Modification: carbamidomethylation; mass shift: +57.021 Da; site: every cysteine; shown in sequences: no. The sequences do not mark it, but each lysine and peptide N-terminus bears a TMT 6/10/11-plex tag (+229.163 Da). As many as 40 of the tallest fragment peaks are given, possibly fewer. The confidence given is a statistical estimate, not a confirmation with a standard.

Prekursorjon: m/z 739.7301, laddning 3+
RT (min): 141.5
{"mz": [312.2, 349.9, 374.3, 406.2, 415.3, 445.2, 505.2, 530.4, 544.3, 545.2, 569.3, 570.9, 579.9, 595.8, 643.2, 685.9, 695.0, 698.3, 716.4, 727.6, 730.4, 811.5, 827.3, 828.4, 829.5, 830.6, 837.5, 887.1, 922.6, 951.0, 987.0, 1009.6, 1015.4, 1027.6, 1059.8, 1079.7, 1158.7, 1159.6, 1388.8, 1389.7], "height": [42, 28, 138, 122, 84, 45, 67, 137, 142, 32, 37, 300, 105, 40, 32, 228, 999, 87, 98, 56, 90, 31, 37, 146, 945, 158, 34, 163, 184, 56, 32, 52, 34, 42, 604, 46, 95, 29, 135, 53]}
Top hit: GAAWTIPTMPTMSVVAGAAR, high
PTMs: only the fixed ones
Elemental formula: C95[13C]4H162N25[15N]O27S2
Theoretical neutral mass: 2216.1649 Da
Share of listed intensity explained: 86%
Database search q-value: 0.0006
From protein: Heat shock 70 kDa protein (PAPYR_5840, A0ABQ8UL59)
Measured neutral mass: 2216.168 Da
Order taken from the database: G1-T5, P7-T8, P10-M12, S13-V14, A19-R20
Peaks accounted for:
y4 374.3
y5 445.2
y6 544.3
y8 730.4
y11 1059.8
y11++ 530.4
y12++ 595.8
y14 1388.8
y14++ 695.0
b5 716.4
b6 829.5
b6++ 415.3
b8 1027.6
b9 1158.7
b9++ 579.9
b14++ 837.5
b15++ 887.1
b16++ 922.6
b17++ 951.0
b18++ 987.0
y14-H2O++ 685.9
b5-H2O 698.3
b6-H2O 811.5
b8-H2O 1009.6
b14-H2O++ 828.4
y6 isotope 545.2
b6 isotope 830.6
b9 isotope 1159.6
y14 isotope 1389.7

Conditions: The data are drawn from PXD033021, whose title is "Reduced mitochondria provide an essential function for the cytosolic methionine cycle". The sample derives from Paratrimastix pyriformis. The sample: material: cells; tmt channels: differential centrifugation subcellular fractions (LOPIT). Digestion protease: trypsin. Fragment spectra were generated by CID and measured on Orbitrap Fusion. Fragment masses are of low resolution, good to about 0.5 m/z.